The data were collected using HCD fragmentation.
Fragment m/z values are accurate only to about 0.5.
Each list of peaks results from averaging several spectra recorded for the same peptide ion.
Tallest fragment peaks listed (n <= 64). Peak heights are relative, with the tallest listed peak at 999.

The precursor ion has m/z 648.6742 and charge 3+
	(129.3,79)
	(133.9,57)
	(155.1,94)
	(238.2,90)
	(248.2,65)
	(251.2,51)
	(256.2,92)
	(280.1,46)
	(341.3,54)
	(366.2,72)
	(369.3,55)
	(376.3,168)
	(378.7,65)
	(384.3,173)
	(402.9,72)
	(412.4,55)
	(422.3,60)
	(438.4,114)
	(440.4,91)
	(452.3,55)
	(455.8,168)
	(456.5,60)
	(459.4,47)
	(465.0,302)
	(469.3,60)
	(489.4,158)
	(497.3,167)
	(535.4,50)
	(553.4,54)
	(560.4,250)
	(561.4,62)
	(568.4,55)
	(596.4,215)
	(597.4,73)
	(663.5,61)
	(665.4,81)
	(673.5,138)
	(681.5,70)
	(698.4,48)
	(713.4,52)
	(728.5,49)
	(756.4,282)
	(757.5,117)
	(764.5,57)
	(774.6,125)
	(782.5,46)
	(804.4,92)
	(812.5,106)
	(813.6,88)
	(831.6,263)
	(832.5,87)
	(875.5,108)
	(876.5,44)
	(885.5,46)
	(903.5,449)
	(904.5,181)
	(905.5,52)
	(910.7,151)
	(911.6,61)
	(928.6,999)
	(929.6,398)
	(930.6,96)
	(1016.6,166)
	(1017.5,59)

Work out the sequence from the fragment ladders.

For the precursor at m/z 648.6742 in charge state 3+, the neutral mass is 1943.001 Da.

y ions in order from the C-terminus, measured from water plus a proton (19.018):
y2 248.2: +229.2 = possibly D + N, or K/Q + T
y ion 376.3: +128.1 = possibly K/Q, or A + G
y ion 489.4: +113.1 = L/I
y ion 560.4: +71.0 = A
y ion 673.5: +113.1 = L/I
y ion 774.6: +101.1 = T
y ion 831.6: +57.0 = G
y ion 928.6: +97.0 = P
Between the last y ion and the whole peptide (MH+): 1015.4 = a gap of unknown composition

From a start of one proton (1.007), the b ions read from the N-terminal end:
b ion 384.3: +383.3 = a gap of unknown composition
b ion 497.3: +113.0 = L/I
b ion 596.4: +99.1 = V
b ion 756.4: +160.0 = possibly C + G
b ion 903.5: +147.1 = F
b ion 1016.6: +113.1 = L/I

Putting the steps together: [383.3 Da]LV[160.0 Da]FLPGTLAL[128.1 Da][229.2 Da]. This is not a full sequence. Each L may be isoleucine.

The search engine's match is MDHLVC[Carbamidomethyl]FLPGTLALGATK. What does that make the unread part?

MDH weighs 383.126, for the gap of 383.3.
C[Carbamidomethyl] weighs 160.031, for the gap of 160.0.
GA weighs 128.059, for the gap of 128.1.
TK weighs 229.143, for the gap of 229.2.
The peptide's calculated mass is 1943.001 Da.

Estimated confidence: 0.99
Peak annotations: 248.2 -> y2, 376.3 -> y4, 489.4 -> y5, 560.4 -> y6, 673.5 -> y7, 774.6 -> y8, 831.6 -> y9, 928.6 -> y10, 465.0 -> y10 2+, 384.3 -> b3, 497.3 -> b4, 596.4 -> b5, 756.4 -> b6, 903.5 -> b7, 452.3 -> b7 2+, 1016.6 -> b8, 910.7 -> y10-H2O, 366.2 -> b3-H2O, 885.5 -> b7-H2O, 804.4 -> b15-H2O 2+, 469.3 -> a4, 568.4 -> a5, 875.5 -> a7, 561.4 -> y6 iso1, 597.4 -> b5 iso1, 757.5 -> b6 iso1, 832.5 -> y9 iso1, 904.5 -> b7 iso1, 929.6 -> y10 iso1, 1017.5 -> b8 iso1